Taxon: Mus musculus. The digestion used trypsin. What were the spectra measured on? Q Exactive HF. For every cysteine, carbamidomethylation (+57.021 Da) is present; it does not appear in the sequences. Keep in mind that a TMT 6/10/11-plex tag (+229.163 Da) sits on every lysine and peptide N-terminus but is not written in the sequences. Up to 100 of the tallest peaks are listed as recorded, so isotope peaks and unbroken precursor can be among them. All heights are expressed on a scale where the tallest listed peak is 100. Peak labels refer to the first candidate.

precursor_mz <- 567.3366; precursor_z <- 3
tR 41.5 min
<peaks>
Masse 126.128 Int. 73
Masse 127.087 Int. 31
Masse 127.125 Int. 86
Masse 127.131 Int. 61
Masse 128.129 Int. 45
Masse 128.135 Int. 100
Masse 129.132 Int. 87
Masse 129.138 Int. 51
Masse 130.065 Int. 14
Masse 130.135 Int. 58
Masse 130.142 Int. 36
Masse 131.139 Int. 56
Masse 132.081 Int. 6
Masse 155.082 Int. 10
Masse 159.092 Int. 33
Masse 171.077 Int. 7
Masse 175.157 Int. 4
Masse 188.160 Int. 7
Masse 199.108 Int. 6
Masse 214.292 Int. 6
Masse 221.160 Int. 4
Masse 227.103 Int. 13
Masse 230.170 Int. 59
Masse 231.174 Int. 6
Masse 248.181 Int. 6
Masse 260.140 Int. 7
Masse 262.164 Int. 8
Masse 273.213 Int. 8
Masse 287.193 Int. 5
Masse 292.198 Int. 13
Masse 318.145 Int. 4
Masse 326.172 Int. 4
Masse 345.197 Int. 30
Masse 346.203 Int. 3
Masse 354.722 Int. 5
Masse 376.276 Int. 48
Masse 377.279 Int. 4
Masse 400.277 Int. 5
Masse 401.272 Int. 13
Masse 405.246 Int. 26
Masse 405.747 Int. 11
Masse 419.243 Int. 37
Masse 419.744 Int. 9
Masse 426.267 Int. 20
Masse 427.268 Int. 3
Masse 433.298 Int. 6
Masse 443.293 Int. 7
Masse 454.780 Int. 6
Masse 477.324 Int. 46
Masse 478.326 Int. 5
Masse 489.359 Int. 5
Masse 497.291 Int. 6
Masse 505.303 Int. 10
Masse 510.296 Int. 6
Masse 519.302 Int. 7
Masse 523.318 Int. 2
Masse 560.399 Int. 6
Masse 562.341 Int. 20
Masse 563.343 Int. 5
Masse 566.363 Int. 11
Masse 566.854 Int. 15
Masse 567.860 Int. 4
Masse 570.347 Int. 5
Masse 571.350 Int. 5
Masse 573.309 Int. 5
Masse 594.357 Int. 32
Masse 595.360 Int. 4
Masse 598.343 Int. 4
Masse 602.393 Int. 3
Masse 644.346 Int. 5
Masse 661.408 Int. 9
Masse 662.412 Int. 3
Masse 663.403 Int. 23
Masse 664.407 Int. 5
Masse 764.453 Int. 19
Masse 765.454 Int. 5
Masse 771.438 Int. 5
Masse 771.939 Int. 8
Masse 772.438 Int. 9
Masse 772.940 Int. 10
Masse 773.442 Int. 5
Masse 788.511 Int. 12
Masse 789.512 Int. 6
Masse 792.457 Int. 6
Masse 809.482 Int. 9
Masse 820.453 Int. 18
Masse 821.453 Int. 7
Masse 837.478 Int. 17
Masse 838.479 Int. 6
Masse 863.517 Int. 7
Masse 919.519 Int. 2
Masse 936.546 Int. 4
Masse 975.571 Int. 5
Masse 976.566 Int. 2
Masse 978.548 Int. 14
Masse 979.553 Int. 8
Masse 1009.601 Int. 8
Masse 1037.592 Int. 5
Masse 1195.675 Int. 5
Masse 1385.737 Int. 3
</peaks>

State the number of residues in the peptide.
The peptide is 11 residues long.

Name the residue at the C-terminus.
Lysine, written K.

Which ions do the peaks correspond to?
128.135 reporter ion, 129.132 reporter ion, 127.125 reporter ion, 126.128 reporter ion, 127.131 reporter ion, 230.170 intact tag, 130.135 reporter ion, 131.139 reporter ion, 129.138 reporter ion, 376.276 y1, 477.324 y2, 128.129 reporter ion, 419.243 b6^2+, 130.142 reporter ion, 159.092 immonium W, 594.357 b4-NH3, 663.403 y3, 426.267 b2-NH3, 764.453 y4, 820.453 b6-NH3, 837.478 b6, 227.103 internal PE, 809.482 a6, 419.744 b6^2+ iso1, 1009.601 a8, 262.164 b3-NH3^2+, 519.302 b8^2+, 443.293 b2, 863.517 y5, 821.453 b6-NH3 iso1, 510.296 b8-H2O^2+, 199.108 internal PE-CO, 231.174 intact tag iso1, 838.479 b6 iso1, 765.454 y4 iso1, 478.326 y2 iso1, 287.193 b1, 1037.592 b8, 664.407 y3 iso1, 354.722 b5^2+, 326.172 internal PEV, 595.360 b4-NH3 iso1, 377.279 y1 iso1, 936.546 b7, 427.268 b2-NH3 iso1, 523.318 b3-NH3, 919.519 b7-NH3

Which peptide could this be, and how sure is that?
GRPAPEVTWTK [confident]

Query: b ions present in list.
b1, b2, b5, b6, b7 and b8.